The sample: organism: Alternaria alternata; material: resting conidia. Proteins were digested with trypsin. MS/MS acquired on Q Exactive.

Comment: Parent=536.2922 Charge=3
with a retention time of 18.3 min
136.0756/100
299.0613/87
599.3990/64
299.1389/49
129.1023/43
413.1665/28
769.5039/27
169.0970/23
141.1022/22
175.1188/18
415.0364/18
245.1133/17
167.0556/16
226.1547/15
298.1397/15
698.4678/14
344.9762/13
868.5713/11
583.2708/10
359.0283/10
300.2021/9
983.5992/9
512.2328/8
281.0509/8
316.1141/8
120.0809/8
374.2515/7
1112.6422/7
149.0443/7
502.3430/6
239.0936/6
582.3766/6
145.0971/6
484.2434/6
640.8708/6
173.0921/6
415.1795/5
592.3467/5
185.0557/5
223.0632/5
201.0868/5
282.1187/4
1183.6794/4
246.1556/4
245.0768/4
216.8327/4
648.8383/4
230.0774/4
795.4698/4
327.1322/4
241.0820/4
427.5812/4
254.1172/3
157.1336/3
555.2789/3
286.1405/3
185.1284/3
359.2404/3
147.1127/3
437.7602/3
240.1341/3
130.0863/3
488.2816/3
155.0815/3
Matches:
#1 YYPAEDVAVPKKAR | 99%
Modifications: none; Elemental formula: C74H115N19O21; Calculated mass: 1605.8515 Da; Error: +2.0 ppm; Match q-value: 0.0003; Protein match: 60S ribosomal protein L6 (AA0117_g6467, A0A177DLR6); Residues: 32-45; Order taken from the database: none
Fragment assignments:
ion	m/z
imm(Y)	136.0756
internal PA-CO	141.1022
internal PA	169.0970
internal AE-CO	173.0921
y1	175.1188
internal AE	201.0868
internal PK	226.1547
internal ED	245.0768
y2	246.1556
internal DVA	286.1405
internal PAE	298.1397
a2	299.1389
y5^2+	300.2021
internal AED	316.1141
b2	327.1322
y3	374.2515
internal PAED	413.1665
internal AEDV	415.1795
y12^3+	427.5812
y4	502.3430
internal PAEDV	512.2328
y5-NH3	582.3766
internal PAEDVA	583.2708
y11^2+	592.3467
y5	599.3990
y12^2+	640.8708
y6	698.4678
y7	769.5039
y8	868.5713
y9	983.5992
y10	1112.6422
y11	1183.6794